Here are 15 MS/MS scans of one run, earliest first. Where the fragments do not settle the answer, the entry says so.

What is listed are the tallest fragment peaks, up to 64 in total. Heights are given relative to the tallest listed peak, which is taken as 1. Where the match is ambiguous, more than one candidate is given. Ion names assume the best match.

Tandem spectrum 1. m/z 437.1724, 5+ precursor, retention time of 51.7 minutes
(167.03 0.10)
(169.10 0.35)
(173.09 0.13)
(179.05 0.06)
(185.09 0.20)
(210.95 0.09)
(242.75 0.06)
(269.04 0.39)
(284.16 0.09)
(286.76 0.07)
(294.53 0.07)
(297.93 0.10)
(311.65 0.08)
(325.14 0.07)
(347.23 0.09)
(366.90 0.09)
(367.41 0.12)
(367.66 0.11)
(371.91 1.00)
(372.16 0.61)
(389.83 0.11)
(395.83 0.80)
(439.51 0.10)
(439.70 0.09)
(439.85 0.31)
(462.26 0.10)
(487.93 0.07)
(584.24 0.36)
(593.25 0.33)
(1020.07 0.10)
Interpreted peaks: none made
Sequences that fit: none found

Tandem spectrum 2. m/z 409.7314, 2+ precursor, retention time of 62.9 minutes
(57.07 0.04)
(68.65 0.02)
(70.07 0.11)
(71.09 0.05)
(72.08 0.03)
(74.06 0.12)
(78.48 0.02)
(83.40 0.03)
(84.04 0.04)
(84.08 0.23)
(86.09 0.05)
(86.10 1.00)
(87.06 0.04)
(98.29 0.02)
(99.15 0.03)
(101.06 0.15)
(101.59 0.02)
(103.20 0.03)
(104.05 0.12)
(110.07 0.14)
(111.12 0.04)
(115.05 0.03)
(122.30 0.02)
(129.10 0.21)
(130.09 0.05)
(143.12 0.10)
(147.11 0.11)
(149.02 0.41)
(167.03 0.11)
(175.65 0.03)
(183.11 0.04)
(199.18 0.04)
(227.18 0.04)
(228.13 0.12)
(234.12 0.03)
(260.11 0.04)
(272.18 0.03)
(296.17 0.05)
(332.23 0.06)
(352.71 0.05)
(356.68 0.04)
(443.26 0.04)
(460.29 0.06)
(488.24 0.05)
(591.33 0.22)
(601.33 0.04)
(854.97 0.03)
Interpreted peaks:
m/z 147.11: y1+ +K
m/z 332.23: y3+ +GK
m/z 460.29: y4+ +Q
m/z 591.33: y5+ +M
m/z 296.17: y5++
m/z 352.71: y6++ +L
m/z 115.05: b2+ +GG
m/z 228.13: b3+ +L
m/z 129.10: y1-H2O+
m/z 130.09: y1-NH3+
m/z 443.26: y4-NH3+
m/z 87.06: a2+
m/z 260.11: int MQ
m/z 84.04: imm(Q-NH3)
m/z 84.08: imm(K-NH3)
m/z 86.10: imm(L/I)
m/z 104.05: imm(M)
Sequences that fit: {"GGLMQGKK": 0.85}
Error: +0.3 ppm | Bonds covered: 5 of 7

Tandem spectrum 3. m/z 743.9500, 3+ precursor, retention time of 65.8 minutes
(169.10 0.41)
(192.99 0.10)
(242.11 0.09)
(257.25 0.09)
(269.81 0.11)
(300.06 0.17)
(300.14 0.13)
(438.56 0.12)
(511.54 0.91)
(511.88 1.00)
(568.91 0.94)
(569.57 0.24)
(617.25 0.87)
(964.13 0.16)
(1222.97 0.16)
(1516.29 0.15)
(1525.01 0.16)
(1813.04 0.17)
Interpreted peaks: none made
Sequences that fit: no confident match

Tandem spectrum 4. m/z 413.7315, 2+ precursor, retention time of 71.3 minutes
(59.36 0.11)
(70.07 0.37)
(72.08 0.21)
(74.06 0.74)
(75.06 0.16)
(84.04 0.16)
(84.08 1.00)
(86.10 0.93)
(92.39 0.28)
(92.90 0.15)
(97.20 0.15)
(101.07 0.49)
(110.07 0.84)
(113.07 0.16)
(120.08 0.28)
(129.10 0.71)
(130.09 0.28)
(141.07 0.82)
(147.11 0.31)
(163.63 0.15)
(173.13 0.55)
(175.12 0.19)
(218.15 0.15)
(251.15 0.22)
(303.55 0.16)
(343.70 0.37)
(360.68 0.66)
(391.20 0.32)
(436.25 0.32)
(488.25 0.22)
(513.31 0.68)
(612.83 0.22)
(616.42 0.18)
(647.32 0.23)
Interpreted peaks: none made
Sequences that fit: unassigned

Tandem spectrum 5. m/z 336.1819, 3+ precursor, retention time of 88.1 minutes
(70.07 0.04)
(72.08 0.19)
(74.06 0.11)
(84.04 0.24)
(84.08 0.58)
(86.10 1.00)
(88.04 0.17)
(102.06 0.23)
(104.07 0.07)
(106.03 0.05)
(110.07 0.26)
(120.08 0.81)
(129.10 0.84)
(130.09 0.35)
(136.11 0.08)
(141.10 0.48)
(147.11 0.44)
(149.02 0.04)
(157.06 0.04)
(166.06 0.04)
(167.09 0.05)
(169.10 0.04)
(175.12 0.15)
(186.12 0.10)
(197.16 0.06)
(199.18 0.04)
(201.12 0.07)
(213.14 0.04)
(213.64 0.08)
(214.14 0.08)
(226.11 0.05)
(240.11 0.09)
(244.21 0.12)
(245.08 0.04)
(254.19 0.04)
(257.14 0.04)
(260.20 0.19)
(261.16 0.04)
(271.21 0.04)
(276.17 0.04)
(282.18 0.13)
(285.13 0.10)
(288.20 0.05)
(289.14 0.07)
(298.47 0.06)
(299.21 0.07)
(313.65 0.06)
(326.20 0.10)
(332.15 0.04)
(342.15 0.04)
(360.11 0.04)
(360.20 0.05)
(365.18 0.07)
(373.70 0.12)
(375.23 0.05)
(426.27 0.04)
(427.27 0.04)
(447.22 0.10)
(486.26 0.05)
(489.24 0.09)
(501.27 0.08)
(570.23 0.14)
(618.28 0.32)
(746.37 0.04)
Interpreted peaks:
m/z 175.12: y1+ +R
m/z 360.20: y3+ +NA
m/z 489.24: y4+ +E
m/z 618.28: y5+ +E
m/z 746.37: y6+ +K
m/z 373.70: y6++
m/z 447.22: y7++ +F
m/z 261.16: b2+ +LF
m/z 365.18: y6-NH3++
m/z 186.12: b3-H2O++
m/z 501.27: b4-NH3+
m/z 84.04: imm(E-H2O)
m/z 84.08: imm(K-NH3)
m/z 86.10: imm(L/I)
m/z 102.06: imm(E)
m/z 120.08: imm(F)
Sequences that fit: {"LFKEENAR": 0.85}
Error: -0.5 ppm | Bonds covered: 6 of 7

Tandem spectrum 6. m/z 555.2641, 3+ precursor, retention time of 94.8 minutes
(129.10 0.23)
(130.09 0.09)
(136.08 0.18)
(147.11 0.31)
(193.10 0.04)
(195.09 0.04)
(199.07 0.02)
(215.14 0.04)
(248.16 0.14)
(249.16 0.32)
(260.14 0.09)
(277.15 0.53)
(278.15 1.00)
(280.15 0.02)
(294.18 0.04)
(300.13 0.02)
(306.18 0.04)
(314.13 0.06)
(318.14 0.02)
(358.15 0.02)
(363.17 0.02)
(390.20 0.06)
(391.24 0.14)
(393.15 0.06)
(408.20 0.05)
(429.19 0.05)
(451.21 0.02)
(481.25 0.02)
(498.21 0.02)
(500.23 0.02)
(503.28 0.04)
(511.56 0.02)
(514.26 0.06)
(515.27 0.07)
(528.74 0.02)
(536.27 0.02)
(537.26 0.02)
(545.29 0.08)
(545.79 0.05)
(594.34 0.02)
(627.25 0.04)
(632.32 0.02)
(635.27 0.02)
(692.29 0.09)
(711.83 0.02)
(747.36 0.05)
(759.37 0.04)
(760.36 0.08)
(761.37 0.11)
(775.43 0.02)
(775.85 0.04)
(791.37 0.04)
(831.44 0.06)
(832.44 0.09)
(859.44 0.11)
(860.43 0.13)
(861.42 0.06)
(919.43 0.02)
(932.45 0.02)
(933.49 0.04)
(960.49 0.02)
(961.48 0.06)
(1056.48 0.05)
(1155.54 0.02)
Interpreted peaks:
m/z 498.21: y3+ +C(cam)YR
m/z 635.27: y4+ +H
m/z 318.14: y4++
m/z 692.29: y5+ +G
m/z 791.37: y6+ +V
m/z 1056.48: y8+ +HQ
m/z 528.74: y8++
m/z 1155.54: y9+ +V
m/z 775.85: y12++ +EEH
m/z 515.27: b9++
m/z 215.14: a2+
m/z 136.08: imm(Y)
Sequences that fit: {"IEEHVHQVGHC(cam)YR": 0.90}
Error: +1.2 ppm | Bonds covered: 7 of 12

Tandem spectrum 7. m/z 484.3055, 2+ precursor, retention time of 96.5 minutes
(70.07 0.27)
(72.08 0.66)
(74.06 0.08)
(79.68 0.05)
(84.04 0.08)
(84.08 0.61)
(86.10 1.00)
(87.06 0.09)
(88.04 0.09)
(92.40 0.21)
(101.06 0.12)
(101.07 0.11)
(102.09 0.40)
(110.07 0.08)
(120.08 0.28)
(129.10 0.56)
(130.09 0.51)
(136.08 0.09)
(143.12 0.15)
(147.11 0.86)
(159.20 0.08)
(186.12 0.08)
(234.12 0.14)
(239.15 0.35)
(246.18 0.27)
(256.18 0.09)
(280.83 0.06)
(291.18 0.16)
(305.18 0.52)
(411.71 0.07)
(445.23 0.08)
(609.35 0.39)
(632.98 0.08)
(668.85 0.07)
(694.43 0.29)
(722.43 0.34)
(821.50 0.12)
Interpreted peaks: none made
Sequences that fit: not identified

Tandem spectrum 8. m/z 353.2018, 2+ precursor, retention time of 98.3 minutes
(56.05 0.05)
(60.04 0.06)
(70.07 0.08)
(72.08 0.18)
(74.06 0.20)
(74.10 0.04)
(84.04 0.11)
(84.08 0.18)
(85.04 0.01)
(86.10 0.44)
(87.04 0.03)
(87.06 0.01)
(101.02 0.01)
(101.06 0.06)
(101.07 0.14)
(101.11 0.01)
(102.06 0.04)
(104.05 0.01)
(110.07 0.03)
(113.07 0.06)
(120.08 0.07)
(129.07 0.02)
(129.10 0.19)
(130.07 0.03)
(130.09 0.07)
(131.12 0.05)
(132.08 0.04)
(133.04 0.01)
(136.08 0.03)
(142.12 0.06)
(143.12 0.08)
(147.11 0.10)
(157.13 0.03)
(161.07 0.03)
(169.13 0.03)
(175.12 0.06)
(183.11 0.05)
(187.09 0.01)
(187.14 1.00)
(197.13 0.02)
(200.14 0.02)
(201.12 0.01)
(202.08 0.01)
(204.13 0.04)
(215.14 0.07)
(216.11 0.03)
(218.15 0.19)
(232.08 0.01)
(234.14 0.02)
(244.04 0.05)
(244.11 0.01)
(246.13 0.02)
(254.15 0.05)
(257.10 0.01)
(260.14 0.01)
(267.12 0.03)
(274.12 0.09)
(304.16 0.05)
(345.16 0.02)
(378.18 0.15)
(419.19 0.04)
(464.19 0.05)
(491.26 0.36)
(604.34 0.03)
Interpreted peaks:
m/z 147.11: y1+ +K
m/z 204.13: y2+ +G
m/z 604.34: y6+
m/z 201.12: b2+ +TV
m/z 129.10: y1-H2O+
m/z 130.09: y1-NH3+
m/z 183.11: b2-H2O+
m/z 74.06: a1+
m/z 72.08: imm(V)
m/z 84.08: imm(K-NH3)
m/z 86.10: imm(L/I)
m/z 101.11: imm(K)
m/z 104.05: imm(M)
Sequences that fit: {"TVMIGGK": 0.40}

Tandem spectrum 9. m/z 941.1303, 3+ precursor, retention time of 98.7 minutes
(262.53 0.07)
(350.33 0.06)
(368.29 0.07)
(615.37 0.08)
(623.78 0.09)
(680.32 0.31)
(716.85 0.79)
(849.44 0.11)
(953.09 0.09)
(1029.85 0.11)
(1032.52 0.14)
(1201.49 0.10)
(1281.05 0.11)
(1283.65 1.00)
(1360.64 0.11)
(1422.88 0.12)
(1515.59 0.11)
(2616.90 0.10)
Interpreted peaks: none made
Sequences that fit: no reliable match

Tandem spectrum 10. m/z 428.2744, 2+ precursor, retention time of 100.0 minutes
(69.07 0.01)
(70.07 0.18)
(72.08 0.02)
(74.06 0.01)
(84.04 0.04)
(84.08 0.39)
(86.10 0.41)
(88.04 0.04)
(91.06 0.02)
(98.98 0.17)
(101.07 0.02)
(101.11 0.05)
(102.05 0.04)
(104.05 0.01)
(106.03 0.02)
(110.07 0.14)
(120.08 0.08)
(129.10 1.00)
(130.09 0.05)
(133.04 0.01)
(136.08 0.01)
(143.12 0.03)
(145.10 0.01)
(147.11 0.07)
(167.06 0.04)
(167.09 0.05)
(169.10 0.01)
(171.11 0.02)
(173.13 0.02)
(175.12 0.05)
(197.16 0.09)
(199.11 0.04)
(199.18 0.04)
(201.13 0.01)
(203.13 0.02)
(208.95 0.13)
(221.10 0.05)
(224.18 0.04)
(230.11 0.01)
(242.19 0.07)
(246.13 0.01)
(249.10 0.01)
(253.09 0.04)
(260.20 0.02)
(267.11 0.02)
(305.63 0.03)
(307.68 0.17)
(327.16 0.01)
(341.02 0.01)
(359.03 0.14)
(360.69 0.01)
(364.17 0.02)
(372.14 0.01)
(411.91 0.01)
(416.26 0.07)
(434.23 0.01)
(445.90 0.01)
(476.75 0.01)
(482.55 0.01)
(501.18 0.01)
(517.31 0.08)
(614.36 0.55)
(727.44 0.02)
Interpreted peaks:
m/z 175.12: y1+ +R
m/z 416.26: y4+ +GAI
m/z 517.31: y5+ +T
m/z 614.36: y6+ +P
m/z 307.68: y6++
m/z 727.44: y7+ +I
m/z 242.19: b2+ +KI
m/z 224.18: b2-H2O+
m/z 101.11: a1+
m/z 230.11: int TGA
m/z 327.16: int PTGA
m/z 70.07: imm(P)
m/z 74.06: imm(T)
m/z 84.08: imm(K-NH3)
m/z 86.10: imm(L/I)
Sequences that fit: {"KIPTGAIR": 0.85}
Error: +0.5 ppm | Bonds covered: 5 of 7

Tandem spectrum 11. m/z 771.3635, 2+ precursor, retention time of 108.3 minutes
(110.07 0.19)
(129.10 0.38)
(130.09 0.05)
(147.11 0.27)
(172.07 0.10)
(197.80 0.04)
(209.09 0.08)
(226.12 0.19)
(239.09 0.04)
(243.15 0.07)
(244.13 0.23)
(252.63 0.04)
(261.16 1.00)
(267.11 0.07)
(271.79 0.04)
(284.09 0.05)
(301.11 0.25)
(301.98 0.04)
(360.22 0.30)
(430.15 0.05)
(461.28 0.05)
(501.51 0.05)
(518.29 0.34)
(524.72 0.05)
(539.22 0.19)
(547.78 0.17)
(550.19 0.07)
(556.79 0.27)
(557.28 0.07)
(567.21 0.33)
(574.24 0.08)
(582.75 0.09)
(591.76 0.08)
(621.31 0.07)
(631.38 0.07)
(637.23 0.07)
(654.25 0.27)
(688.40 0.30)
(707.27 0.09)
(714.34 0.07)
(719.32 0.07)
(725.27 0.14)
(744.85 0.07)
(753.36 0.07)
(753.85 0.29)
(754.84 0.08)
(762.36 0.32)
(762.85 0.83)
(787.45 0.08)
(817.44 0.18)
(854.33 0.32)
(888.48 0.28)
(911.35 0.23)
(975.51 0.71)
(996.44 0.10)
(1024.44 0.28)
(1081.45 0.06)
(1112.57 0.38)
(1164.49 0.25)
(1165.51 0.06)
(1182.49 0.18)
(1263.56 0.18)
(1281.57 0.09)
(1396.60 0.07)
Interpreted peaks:
m/z 147.11: y1+ +K
m/z 261.16: y2+ +N
m/z 360.22: y3+ +V
m/z 461.28: y4+ +T
m/z 518.29: y5+ +G
m/z 631.38: y6+ +L
m/z 688.40: y7+ +G
m/z 817.44: y8+ +E
m/z 888.48: y9+ +A
m/z 975.51: y10+ +S
m/z 1112.57: y11+ +H
m/z 556.79: y11++
m/z 621.31: y12++ +E
m/z 714.34: y14++ +GE
m/z 172.07: b2+ +NG
m/z 301.11: b3+ +E
m/z 430.15: b4+ +E
m/z 567.21: b5+ +H
m/z 654.25: b6+ +S
m/z 725.27: b7+ +A
m/z 854.33: b8+ +E
m/z 911.35: b9+ +G
m/z 1024.44: b10+ +L
m/z 1081.45: b11+ +G
m/z 1182.49: b12+ +T
m/z 591.76: b12++
m/z 1281.57: b13+ +V
m/z 129.10: y1-H2O+
m/z 130.09: y1-NH3+
m/z 243.15: y2-H2O+
m/z 244.13: y2-NH3+
m/z 547.78: y11-H2O++
m/z 284.09: b3-NH3+
m/z 550.19: b5-NH3+
m/z 637.23: b6-NH3+
m/z 707.27: b7-H2O+
m/z 1164.49: b12-H2O+
m/z 582.75: b12-H2O++
m/z 1263.56: b13-H2O+
m/z 539.22: a5+
m/z 996.44: a10+
m/z 762.36: prec-H2O++
m/z 762.85: prec-NH3++
m/z 267.11: int EH
m/z 110.07: imm(H)
Sequences that fit: {"NGEEHSAEGLGTVNK": 0.99}
Error: +0.4 ppm | Bonds covered: 14 of 14

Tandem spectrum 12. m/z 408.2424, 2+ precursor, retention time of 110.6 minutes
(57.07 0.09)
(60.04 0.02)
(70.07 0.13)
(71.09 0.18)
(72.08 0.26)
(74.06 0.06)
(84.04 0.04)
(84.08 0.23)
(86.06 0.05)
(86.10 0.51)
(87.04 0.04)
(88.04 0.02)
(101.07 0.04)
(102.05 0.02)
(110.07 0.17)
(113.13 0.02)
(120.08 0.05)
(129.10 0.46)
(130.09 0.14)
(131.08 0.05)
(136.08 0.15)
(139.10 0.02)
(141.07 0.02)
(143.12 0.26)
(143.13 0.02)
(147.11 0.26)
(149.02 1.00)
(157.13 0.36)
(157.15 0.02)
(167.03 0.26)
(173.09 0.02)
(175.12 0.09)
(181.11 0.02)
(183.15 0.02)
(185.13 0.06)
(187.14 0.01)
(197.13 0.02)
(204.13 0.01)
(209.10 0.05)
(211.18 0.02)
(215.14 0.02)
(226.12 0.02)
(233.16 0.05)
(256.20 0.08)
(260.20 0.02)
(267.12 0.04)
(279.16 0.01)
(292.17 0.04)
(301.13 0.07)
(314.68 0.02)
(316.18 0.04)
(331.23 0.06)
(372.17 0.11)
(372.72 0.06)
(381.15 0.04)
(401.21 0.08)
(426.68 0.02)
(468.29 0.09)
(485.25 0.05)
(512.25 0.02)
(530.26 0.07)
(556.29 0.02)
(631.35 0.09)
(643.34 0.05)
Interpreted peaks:
m/z 147.11: y1+ +K
m/z 260.20: y2+ +L
m/z 331.23: y3+ +A
m/z 468.29: y4+ +H
m/z 631.35: y5+ +Y
m/z 316.18: y5++
m/z 372.72: y6++ +L
m/z 185.13: b2+ +AL
m/z 485.25: b4+ +YH
m/z 556.29: b5+ +A
m/z 129.10: y1-H2O+
m/z 130.09: y1-NH3+
m/z 157.13: a2+
m/z 372.17: int YHA
m/z 84.08: imm(K-NH3)
m/z 86.10: imm(L/I)
m/z 110.07: imm(H)
m/z 136.08: imm(Y)
Sequences that fit: {"ALYHALK": 0.90}
Error: +0.2 ppm | Bonds covered: 6 of 6

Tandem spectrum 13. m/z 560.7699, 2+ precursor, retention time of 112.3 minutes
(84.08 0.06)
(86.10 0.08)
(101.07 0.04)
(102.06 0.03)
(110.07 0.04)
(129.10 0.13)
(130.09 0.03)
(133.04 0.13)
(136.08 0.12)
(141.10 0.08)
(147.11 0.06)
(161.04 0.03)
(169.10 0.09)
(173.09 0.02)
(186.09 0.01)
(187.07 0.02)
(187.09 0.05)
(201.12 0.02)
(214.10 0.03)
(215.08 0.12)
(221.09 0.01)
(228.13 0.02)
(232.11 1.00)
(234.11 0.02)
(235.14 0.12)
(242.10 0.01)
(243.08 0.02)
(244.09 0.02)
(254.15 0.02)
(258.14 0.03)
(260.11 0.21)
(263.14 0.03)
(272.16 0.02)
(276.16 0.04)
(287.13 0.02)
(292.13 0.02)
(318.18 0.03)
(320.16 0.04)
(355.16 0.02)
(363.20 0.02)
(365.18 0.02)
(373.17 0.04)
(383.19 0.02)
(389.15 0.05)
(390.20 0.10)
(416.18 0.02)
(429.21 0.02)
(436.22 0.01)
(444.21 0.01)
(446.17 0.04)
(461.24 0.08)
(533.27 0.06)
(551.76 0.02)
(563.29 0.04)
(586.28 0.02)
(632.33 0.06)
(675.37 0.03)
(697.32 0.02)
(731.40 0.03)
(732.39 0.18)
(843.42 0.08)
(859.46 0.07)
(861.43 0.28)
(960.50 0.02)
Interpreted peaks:
m/z 147.11: y1+ +K
m/z 276.16: y2+ +E
m/z 390.20: y3+ +N
m/z 461.24: y4+ +A
m/z 675.37: y6+ +IT
m/z 732.39: y7+ +G
m/z 861.43: y8+ +E
m/z 960.50: y9+ +V
m/z 260.11: b2+ +C(cam)V
m/z 389.15: b3+ +E
m/z 446.17: b4+ +G
m/z 129.10: y1-H2O+
m/z 130.09: y1-NH3+
m/z 258.14: y2-H2O+
m/z 373.17: y3-NH3+
m/z 444.21: y4-NH3+
m/z 843.42: y8-H2O+
m/z 242.10: b2-H2O+
m/z 133.04: a1+
m/z 232.11: a2+
m/z 551.76: prec-H2O++
m/z 173.09: int TA
m/z 186.09: int AN
m/z 187.07: int EG
m/z 244.09: int NE
m/z 254.15: int GIT-H2O
m/z 272.16: int GIT
m/z 287.13: int TAN
m/z 416.18: int TANE
m/z 84.08: imm(K-NH3)
m/z 86.10: imm(L/I)
m/z 102.06: imm(E)
Sequences that fit: {"C(cam)VEGITANEK": 0.99}
Error: +2.0 ppm | Bonds covered: 8 of 9

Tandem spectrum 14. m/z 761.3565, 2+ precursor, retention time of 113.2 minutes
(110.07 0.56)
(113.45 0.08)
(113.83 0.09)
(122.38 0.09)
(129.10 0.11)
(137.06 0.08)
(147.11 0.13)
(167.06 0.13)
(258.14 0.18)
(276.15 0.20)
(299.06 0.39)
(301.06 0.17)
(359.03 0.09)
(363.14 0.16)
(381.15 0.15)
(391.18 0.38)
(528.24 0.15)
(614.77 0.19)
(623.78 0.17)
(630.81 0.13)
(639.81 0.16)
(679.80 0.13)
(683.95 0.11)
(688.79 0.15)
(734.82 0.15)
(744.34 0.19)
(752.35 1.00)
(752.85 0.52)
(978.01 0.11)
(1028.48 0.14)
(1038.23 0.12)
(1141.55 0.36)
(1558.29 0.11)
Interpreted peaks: none made
Sequences that fit: no confident match

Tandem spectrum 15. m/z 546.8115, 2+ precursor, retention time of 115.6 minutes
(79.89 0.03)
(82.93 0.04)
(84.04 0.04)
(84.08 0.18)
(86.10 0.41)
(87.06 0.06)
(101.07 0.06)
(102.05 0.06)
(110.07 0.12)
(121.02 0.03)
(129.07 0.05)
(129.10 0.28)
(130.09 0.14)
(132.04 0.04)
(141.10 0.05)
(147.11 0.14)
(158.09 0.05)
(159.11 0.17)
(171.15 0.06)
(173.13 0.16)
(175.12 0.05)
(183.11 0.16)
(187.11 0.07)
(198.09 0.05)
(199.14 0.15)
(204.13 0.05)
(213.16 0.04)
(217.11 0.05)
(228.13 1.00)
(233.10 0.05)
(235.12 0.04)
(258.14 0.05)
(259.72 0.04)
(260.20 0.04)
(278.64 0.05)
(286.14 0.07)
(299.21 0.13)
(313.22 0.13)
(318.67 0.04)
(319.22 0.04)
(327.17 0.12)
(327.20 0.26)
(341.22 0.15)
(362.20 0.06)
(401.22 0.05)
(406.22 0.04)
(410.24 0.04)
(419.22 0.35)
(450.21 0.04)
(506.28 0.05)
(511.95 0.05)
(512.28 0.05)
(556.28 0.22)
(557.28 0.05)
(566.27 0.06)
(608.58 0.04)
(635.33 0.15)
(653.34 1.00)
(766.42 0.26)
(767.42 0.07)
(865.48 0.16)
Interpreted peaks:
m/z 147.11: y1+ +K
m/z 204.13: y2+ +G
m/z 766.42: y6+
m/z 865.48: y7+ +V
m/z 228.13: b2+ +VQ
m/z 327.20: b3+ +V
m/z 129.10: y1-H2O+
m/z 130.09: y1-NH3+
m/z 187.11: y2-NH3+
m/z 299.21: a3+
m/z 84.04: imm(Q-NH3)
m/z 84.08: imm(K-NH3)
m/z 101.07: imm(Q)
Sequences that fit: {"VQVRDYKGK": 0.30}

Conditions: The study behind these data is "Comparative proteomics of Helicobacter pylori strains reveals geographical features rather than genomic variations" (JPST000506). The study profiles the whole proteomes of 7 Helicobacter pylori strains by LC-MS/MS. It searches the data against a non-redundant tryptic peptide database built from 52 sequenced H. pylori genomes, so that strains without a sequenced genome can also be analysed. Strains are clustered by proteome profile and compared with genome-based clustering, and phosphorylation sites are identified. Experimental condition: organism: Helicobacter pylori. Proteolysis: trypsin.